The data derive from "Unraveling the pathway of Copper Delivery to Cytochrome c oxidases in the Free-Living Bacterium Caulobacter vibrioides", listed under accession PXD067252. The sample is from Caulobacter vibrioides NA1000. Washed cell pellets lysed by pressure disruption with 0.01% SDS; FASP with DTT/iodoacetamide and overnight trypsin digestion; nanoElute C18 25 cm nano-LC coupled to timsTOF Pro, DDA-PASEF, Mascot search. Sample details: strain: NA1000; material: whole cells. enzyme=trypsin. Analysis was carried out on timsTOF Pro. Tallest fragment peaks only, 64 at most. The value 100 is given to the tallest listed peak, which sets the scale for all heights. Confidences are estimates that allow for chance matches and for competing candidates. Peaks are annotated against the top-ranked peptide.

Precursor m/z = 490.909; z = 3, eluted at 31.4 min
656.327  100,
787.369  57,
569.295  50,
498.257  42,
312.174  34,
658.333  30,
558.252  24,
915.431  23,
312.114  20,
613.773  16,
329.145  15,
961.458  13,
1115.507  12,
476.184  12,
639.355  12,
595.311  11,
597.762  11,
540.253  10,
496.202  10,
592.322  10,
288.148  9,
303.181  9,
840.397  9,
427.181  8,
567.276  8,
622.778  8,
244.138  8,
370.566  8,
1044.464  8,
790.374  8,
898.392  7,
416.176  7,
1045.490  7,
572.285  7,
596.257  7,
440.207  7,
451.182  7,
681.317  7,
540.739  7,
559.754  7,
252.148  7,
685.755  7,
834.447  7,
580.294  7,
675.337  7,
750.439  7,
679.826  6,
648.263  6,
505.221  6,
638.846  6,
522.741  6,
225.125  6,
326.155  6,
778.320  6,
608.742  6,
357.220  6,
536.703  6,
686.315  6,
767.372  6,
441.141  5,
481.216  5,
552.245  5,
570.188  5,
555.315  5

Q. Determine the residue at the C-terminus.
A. Arginine, symbol R.

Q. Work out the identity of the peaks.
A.
498.257	y(3) +WHR
569.295	y(4) +A
656.327	y(5) +S
787.369	y(6) +M
915.431	y(7) +Q
1044.464	y(8) +E
522.741	y(8)(2+)
1115.507	y(9) +A
558.252	y(9)(2+)
622.778	y(10)(2+) +E
898.392	y(7)-17
613.773	y(10)-18(2+)
329.145	int AEQ
476.184	int EQMS

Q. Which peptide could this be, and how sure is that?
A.
1) LLEAEQMSAWHR 99%

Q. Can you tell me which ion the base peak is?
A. mz=656.327; ion=y(5); description=the last 5 residues (SAWHR), charge 1+

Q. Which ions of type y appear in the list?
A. y3, y4, y5, y6, y7, y8, y9 and y10.